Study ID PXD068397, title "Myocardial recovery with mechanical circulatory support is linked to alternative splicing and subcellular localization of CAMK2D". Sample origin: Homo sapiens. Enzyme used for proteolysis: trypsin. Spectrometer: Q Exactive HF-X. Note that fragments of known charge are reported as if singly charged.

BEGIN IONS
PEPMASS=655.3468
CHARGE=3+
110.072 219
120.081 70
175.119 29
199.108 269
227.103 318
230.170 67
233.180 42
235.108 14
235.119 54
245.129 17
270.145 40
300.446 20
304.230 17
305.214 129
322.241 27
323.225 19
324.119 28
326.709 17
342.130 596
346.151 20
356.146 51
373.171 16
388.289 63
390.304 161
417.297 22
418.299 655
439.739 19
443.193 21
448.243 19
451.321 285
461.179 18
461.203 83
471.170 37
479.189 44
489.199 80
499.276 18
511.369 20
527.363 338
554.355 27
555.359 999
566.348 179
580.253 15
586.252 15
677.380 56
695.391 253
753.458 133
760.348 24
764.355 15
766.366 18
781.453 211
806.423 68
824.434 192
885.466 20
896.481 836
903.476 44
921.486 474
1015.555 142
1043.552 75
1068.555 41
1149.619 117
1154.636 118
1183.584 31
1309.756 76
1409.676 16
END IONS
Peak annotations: 110.072 immonium H, 120.081 immonium F, 199.108 int. PE-CO, 227.103 int. PE, 235.119 int. HP, 245.129 int. FP, 305.214 intact tag, 324.119 int. PED-H2O, 326.709 b3++, 342.130 int. PED, 356.146 int. PEE, 390.304 a1+, 418.299 b1+, 439.739 b5-H2O++, 451.321 y1+, 471.170 int. PEED, 479.189 int. HPED, 489.199 int. PEDF, 527.363 a2+, 555.359 b2+, 566.348 y2+, 586.252 int. PEDFP, 677.380 y3-H2O+, 695.391 y3+, 753.458 a4+, 781.453 b4+, 806.423 y4-H2O+, 824.434 y4+, 896.481 b5+, 903.476 y5-H2O+, 921.486 y5+, 1015.555 a6+, 1043.552 b6+, 1068.555 y6+, 1183.584 y7+, 1409.676 y9+
Interpretation: [TMTpro]-LHPEDFPEEDK[TMTpro] 99%
Elemental formula: C76[13C]14H136N16[15N]4O28
Theoretical neutral mass: 1963.0184 Da
Precursor mass error: +0.1 ppm
Share of listed intensity explained: 88%
Cleavages seen: 10 of 10
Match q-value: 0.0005
Source protein: NADH dehydrogenase [ubiquinone] 1 subunit C2 (NDUFC2, O95298)
Measured neutral mass: 1963.019 Da
Order not shown by the fragments: none